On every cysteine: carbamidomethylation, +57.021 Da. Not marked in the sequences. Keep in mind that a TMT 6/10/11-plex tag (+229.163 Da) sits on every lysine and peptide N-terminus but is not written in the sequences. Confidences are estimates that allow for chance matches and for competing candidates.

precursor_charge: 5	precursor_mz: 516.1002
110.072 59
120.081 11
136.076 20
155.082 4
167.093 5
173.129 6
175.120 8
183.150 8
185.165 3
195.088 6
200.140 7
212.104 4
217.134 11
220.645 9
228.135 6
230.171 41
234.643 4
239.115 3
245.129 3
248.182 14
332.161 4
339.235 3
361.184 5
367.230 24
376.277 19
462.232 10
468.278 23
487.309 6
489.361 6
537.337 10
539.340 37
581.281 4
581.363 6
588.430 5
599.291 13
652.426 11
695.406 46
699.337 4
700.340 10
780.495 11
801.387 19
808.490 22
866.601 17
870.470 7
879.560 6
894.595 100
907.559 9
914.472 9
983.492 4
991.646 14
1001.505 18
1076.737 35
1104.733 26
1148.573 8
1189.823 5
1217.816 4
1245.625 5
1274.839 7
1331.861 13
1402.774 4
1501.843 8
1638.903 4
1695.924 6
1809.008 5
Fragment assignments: imm H at 110.072; imm F at 120.081; internal GP at 155.082; y1+ at 175.120; internal GGP at 212.104; internal PF-CO at 217.134; internal LGG at 228.135; tag ion at 230.171; internal TH at 239.115; internal PF at 245.129; internal PFS at 332.161; a1+ at 339.235; y3+ at 361.184; b1+ at 367.230; y4+ at 462.232; b3+ at 537.337; y5-H2O+ at 581.281; y5+ at 599.291; y6+ at 700.340; y7+ at 801.387; a4+ at 866.601; b4+ at 894.595; y8+ at 914.472; y9-H2O+ at 983.492; b5+ at 991.646; y9+ at 1001.505; a6+ at 1076.737; b6+ at 1104.733; y10+ at 1148.573; a7+ at 1189.823; b7+ at 1217.816; y11+ at 1245.625; b8+ at 1274.839; b9+ at 1331.861
Peptide call: HIGKPLLGGPFSLTTHTGER
Confidence: 0.99
Formula: C111[13C]8H192N30[15N]2O31; Precursor mass error: +0.2 ppm; Share of listed intensity explained: 61%; Bonds covered: 17 of 19; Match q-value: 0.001; Organism: Homo sapiens; Observed mass: 2575.465 Da

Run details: Material from Homo sapiens was analysed. Experimental condition: strain: iPSC line with NKX2-1 GFP and SFTPC tdTomato reporters; material: iPSC-derived alveolar epithelial type 2 cells; genotype: doxycycline-inducible KRAS G12D in AAVS1; extract: whole proteome; tmt mix: doxycycline vs vehicle. The peptides result from digestion with trypsin. These spectra were measured on Q Exactive HF-X. The peak lists were processed by MaxQuant, which moves fragments of known charge to their 1+ m/z.